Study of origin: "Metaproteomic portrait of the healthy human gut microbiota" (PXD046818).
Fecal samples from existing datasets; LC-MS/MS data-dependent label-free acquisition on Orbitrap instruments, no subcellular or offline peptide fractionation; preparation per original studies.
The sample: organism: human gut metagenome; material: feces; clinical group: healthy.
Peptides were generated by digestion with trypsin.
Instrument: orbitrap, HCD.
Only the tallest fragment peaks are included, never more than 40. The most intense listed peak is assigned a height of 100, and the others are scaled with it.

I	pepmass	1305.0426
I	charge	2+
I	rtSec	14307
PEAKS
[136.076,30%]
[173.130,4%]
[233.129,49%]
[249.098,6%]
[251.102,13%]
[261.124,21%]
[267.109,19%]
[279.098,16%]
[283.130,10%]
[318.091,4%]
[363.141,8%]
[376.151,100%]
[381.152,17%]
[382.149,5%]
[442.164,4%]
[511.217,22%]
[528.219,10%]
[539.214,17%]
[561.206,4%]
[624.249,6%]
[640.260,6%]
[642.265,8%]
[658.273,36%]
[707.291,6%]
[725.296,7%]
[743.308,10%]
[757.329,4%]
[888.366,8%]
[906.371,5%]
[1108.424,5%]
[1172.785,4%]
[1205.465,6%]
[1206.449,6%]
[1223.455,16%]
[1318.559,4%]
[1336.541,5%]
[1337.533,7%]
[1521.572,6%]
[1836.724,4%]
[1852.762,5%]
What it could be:
1. EHNFNTYSDDISDSLNVPYDYT, probability 0.90
Monoisotopic mass: 2608.0878 Da; Error: -6.6 ppm; Intensity explained: 89%; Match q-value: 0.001; Order taken from the database: E1-H2, S8-D9, S12-N16, P18-D20, Y21-T22
Labelled peaks:
* 376.151 = PYD internal
* 233.129 = PY-CO internal
* 658.273 = y5
* 136.076 = immonium Y
* 261.124 = PY internal
* 267.109 = b2
* 539.214 = PYDY internal
* 381.152 = b3
* 279.098 = YD internal
* 1223.455 = b10
* 251.102 = YS internal
* 283.130 = y2
* 743.308 = b6
* 528.219 = b4
* 888.366 = b7-H2O
* 363.141 = b3-H2O
* 642.265 = b5
* 725.296 = b6-H2O
* 1337.533 = b11 isotope
* 1205.465 = b10-H2O
* 1206.449 = b10-NH3
* 640.260 = y5-H2O
* 249.098 = b2-H2O
* 1521.572 = b13-NH3
* 624.249 = b5-H2O
* 906.371 = b7
* 1336.541 = b11
* 1108.424 = b9
* 1852.762 = b16
* 318.091 = SDD internal
* 757.329 = y6